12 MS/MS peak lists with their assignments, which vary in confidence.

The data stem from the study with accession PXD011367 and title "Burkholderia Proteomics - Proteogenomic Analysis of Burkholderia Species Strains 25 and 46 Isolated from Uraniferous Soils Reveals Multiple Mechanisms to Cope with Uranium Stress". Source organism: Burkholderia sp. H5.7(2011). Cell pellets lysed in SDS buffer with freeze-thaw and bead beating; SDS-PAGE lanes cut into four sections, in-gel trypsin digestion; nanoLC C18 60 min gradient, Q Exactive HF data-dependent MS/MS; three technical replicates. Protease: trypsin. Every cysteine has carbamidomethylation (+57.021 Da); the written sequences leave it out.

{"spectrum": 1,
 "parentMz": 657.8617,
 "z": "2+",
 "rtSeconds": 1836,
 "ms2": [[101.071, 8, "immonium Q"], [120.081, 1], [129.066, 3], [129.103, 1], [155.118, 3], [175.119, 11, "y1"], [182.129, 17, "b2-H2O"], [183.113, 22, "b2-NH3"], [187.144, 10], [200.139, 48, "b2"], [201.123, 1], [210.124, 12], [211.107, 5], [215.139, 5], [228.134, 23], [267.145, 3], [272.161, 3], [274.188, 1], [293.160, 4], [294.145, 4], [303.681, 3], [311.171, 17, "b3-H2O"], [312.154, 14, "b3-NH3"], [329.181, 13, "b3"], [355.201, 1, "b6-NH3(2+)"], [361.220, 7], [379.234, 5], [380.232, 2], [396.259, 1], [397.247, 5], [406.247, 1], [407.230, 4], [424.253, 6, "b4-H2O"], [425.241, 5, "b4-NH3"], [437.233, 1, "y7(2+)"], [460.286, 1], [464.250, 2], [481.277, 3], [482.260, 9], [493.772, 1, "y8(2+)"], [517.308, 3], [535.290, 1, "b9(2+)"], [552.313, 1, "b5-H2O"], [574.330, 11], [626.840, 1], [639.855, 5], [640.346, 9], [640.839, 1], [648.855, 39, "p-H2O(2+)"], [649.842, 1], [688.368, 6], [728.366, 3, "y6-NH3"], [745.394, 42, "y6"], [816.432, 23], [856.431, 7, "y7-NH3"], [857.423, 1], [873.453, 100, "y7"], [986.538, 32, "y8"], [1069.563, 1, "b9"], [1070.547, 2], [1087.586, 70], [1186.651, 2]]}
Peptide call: AKEIQRQQSAR, probability 0.50
Neutral mass: 1313.709 Da

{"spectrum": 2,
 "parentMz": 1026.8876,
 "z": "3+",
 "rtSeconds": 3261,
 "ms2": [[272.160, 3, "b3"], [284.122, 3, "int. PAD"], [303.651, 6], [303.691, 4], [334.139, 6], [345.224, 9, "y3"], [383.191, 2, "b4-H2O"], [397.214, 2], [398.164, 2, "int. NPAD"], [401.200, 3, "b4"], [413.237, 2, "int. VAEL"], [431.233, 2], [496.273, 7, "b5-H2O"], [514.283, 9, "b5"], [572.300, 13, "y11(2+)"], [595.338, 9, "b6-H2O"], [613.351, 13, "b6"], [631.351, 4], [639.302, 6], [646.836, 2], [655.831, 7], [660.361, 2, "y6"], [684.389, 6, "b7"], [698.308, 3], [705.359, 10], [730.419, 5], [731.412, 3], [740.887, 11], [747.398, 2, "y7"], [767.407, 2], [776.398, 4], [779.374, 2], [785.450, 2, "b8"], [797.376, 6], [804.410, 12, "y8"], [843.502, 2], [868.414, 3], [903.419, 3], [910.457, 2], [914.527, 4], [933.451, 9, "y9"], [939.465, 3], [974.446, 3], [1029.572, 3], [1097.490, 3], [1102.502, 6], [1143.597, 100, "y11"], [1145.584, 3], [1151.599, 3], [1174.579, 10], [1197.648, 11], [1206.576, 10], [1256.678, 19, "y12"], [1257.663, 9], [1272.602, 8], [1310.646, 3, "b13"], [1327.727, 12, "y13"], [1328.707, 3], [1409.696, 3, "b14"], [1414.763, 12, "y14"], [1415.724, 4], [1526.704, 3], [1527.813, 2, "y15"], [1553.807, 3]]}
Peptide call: TVAELVATQNPADVAALSALPLEGSTVDAVR, probability 0.99
Calculated mass: 3077.6245 Da
Intensity explained: 58%
Neutral mass: 3077.641 Da
Residues whose order the peaks leave open: T1-A3, Q9-D13, P21-L22, T26-D28, A29-R31

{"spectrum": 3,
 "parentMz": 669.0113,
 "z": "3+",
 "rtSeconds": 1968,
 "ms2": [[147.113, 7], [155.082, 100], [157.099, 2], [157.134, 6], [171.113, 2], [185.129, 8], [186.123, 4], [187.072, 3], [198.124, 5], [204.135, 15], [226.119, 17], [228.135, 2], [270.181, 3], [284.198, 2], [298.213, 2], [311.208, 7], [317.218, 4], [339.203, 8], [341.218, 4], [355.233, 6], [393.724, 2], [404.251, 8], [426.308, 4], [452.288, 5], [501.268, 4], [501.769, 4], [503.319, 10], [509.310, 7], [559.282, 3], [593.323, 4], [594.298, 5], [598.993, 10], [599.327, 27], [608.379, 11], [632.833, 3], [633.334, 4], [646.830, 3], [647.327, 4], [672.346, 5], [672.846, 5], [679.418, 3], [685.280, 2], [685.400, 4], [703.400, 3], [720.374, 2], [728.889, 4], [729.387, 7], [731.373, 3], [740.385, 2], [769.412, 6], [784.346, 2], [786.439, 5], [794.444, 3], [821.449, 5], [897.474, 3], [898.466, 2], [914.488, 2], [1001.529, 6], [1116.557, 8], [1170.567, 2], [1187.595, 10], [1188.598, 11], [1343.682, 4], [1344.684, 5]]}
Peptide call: no confident match
Neutral mass: 2004.012 Da

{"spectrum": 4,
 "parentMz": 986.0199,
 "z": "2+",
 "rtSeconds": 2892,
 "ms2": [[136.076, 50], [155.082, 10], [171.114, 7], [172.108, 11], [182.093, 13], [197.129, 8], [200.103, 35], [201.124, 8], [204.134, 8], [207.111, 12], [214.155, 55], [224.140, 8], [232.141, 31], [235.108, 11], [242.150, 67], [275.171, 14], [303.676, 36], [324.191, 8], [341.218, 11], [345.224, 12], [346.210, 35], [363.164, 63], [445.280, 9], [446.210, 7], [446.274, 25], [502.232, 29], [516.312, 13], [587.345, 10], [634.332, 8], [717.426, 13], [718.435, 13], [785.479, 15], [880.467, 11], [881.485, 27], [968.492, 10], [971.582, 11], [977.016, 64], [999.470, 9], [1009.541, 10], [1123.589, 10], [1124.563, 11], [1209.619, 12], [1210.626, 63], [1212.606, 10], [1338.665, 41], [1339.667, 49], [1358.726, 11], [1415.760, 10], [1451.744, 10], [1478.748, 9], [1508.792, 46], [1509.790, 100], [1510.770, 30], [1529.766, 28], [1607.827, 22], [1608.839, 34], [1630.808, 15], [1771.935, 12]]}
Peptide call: not identified
Neutral mass: 1970.025 Da
Several fragments fit a peptide of similar m/z: QIVTNGGEEASVVVAAVAAGK [z=2] - y2 204.134, b2 242.150, y3 275.171, b3 341.218, y4 346.210, y5 445.280, y6 516.312, y11 971.582, b10 999.470

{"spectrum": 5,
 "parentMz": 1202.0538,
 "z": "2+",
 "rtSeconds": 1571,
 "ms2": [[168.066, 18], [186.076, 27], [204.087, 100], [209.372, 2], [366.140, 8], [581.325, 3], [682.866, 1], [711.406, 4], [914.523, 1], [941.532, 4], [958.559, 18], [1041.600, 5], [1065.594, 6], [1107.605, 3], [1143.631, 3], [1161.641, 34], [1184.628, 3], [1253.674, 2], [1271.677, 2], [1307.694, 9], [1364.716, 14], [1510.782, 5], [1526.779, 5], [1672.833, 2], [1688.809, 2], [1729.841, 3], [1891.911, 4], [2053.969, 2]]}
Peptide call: no confident match
Neutral mass: 2402.093 Da

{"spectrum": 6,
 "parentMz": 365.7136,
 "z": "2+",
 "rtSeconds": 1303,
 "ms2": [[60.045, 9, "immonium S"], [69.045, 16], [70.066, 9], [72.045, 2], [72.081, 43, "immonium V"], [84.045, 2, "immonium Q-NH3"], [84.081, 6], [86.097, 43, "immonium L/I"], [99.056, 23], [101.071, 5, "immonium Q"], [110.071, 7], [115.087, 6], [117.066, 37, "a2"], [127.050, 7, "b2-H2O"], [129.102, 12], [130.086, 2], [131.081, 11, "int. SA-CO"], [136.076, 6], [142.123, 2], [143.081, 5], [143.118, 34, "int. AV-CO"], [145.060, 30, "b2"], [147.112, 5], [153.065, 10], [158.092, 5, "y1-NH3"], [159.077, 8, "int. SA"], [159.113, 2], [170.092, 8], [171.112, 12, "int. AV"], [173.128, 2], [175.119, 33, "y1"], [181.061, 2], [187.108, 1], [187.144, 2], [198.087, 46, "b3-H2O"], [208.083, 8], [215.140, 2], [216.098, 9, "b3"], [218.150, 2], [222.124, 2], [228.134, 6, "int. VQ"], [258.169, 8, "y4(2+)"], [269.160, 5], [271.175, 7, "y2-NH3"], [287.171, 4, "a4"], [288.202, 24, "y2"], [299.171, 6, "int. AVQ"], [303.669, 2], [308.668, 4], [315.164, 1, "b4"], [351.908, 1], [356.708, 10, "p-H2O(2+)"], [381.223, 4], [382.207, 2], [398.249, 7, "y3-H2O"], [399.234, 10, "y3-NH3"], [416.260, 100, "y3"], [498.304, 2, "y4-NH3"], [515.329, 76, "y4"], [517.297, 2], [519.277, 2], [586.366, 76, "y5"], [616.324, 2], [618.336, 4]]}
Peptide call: GSAVQIR, probability 0.85
Calculated mass: 729.4133 Da
Intensity explained: 80%
Neutral mass: 729.413 Da
Residues whose order the peaks leave open: G1-S2

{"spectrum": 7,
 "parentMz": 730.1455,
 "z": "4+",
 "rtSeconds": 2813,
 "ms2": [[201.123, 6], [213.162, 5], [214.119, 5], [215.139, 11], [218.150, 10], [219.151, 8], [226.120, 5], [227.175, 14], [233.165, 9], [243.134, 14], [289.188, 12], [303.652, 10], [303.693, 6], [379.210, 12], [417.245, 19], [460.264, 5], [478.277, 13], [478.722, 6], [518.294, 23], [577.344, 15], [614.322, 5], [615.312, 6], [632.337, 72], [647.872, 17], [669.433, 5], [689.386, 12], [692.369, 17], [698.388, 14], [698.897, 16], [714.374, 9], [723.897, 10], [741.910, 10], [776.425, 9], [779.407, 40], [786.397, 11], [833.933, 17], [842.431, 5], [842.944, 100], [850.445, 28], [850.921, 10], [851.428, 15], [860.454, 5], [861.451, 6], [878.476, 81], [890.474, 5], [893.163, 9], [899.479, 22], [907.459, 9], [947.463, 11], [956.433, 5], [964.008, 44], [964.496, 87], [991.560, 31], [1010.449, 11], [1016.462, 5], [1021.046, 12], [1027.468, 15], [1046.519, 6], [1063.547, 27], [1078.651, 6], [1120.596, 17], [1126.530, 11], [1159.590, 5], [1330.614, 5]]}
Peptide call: unassigned
Neutral mass: 2916.553 Da

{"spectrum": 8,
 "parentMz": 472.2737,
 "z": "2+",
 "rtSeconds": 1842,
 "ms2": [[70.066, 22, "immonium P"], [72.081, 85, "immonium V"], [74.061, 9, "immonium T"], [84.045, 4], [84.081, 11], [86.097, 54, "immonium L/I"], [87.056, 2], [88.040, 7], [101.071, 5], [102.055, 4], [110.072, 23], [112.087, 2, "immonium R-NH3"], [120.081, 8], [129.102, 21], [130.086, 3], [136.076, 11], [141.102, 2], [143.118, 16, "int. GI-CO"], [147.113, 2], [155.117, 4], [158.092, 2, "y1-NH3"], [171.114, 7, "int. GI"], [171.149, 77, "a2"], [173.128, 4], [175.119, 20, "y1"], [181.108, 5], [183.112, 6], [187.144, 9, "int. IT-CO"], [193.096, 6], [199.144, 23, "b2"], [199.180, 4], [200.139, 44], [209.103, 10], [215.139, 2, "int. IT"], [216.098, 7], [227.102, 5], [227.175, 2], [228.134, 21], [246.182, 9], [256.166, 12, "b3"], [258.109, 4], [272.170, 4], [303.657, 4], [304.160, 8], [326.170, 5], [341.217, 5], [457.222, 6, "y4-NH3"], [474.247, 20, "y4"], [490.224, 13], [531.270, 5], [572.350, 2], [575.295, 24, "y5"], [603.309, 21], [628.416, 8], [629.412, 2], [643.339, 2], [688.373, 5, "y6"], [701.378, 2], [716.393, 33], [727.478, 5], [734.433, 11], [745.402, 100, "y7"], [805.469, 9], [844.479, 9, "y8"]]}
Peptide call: VVGITPAMR, probability 0.95
Calculated mass: 942.5321 Da
Intensity explained: 57%
Neutral mass: 942.533 Da
Residues whose order the peaks leave open: P6-M8

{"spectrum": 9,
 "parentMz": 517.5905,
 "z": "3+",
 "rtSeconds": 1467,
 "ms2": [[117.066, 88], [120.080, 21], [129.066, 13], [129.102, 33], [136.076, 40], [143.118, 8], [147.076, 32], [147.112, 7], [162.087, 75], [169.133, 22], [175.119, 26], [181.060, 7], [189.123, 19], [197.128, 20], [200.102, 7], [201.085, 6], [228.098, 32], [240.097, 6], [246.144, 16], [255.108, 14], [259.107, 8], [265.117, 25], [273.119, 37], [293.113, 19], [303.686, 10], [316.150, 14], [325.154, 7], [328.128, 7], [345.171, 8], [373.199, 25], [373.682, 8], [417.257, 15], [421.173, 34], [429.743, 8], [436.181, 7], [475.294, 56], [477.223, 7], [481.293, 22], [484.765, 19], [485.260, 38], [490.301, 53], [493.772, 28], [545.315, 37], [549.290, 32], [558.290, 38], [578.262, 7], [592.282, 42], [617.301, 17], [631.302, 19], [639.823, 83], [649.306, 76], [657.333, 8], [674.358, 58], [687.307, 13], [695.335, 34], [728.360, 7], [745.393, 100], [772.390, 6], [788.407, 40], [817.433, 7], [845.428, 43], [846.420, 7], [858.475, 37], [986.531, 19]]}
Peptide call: unidentified
Neutral mass: 1549.750 Da

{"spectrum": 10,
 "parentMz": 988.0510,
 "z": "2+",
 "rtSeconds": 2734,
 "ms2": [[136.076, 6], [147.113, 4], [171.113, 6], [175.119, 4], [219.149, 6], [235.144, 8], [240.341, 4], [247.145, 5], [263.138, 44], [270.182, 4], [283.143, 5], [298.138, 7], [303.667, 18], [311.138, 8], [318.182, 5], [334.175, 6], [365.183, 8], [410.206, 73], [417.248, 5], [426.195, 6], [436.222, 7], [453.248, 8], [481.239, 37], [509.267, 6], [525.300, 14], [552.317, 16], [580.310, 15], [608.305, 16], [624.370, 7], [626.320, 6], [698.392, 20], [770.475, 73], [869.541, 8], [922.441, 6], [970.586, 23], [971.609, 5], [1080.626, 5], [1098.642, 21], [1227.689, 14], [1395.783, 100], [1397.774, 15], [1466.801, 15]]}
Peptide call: unassigned
Neutral mass: 1974.087 Da

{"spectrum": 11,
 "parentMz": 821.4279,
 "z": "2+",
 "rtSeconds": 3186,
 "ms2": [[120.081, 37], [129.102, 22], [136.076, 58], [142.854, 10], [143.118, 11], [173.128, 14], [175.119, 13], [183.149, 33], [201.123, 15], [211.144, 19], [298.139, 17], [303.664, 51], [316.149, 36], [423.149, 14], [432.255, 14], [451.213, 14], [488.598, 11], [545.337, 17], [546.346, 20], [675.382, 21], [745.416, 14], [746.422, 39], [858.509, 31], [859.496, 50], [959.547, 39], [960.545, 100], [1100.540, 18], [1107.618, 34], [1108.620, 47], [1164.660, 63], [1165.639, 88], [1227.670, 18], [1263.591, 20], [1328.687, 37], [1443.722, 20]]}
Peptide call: not identified
Neutral mass: 1640.841 Da

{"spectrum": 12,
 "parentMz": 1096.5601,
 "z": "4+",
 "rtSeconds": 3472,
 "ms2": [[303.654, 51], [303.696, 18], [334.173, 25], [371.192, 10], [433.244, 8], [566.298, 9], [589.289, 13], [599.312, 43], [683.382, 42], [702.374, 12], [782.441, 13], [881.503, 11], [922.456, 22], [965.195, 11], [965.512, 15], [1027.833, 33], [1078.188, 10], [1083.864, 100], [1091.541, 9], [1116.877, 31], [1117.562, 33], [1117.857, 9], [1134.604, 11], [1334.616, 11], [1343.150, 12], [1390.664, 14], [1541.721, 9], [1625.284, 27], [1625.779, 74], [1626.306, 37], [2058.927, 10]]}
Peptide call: no peptide assigned
Neutral mass: 4382.211 Da